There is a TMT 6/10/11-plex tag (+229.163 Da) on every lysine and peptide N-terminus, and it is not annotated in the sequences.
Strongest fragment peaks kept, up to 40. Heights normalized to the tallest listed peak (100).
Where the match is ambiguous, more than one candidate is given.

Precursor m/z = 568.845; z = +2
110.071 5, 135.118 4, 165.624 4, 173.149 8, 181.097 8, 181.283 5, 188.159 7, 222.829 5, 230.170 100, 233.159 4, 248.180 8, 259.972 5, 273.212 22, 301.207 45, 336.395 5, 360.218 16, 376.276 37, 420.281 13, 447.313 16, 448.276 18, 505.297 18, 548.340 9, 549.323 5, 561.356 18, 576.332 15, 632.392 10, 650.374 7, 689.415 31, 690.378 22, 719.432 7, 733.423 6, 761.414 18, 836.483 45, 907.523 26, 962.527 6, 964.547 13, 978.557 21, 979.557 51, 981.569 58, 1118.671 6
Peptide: AFGANAK
ID confidence: 0.99
Formula: C46[13C]8H87N11[15N]2O13
Intensity explained: 61%
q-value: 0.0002
Protein match: glycogenin glucosyltransferase (GYG1, A0A8C0S1Q0)
Residues whose order the peaks leave open: none
Annotated peaks: 230.170 = intact tag; 273.212 = a1+; 301.207 = b1+; 376.276 = y1+; 420.281 = a2+; 447.313 = y2+; 448.276 = b2+; 505.297 = b3+; 548.340 = a4+; 561.356 = y3+; 576.332 = b4+; 632.392 = y4+; 689.415 = y5+; 690.378 = b5+; 733.423 = a6+; 761.414 = b6+; 836.483 = y6+

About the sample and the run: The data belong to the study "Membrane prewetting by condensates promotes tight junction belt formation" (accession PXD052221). Sample species: Canis lupus familiaris. Conditions of this sample: strain: MDCK-II. Digested with trypsin. The mass spectrometer was Orbitrap Fusion Lumos.